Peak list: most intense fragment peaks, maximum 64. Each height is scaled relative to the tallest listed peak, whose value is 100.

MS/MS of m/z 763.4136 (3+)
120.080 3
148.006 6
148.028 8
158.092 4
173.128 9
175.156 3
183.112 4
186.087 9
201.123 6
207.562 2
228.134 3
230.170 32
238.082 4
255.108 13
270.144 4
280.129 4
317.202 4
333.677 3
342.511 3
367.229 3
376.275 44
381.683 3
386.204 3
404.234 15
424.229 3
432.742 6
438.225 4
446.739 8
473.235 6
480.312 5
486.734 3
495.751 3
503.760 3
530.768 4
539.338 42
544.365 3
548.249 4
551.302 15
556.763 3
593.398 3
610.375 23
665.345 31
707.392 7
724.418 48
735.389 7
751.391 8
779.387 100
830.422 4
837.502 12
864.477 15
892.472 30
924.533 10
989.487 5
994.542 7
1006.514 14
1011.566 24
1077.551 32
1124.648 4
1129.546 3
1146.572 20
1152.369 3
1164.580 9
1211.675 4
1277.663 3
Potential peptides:
#1 [TMT6plex]-SSFNNINASISSINAYK[TMT6plex], 0.99
Elemental formula: C95[13C]8H164N24[15N]2O32
Calculated monoisotopic mass: 2287.2214 Da
Mass error: -1.1 ppm
Explained intensity: 82%
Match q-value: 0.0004
Peak annotations: 120.080 (F immonium), 158.092 (int. NA-CO), 173.128 (int. SI-CO), 183.112 (int. SI-H2O), 186.087 (int. NA), 201.123 (int. SI), 228.134 (int. NI), 230.170 (whole tag), 317.202 (b1), 376.275 (y1), 386.204 (int. INAS), 404.234 (b2), 539.338 (y2), 551.302 (b3), 610.375 (y3), 665.345 (b4), 707.392 (y4-NH3), 724.418 (y4), 751.391 (a5), 779.387 (b5), 837.502 (y5), 864.477 (a6), 892.472 (b6), 924.533 (y6), 989.487 (b7-NH3), 994.542 (y7-NH3), 1006.514 (b7), 1011.566 (y7), 1077.551 (b8), 1124.648 (y8), 1146.572 (b9-H2O), 1164.580 (b9), 1211.675 (y9), 1277.663 (b10)

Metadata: Digestion was done with trypsin. The instrument was Orbitrap Fusion Lumos.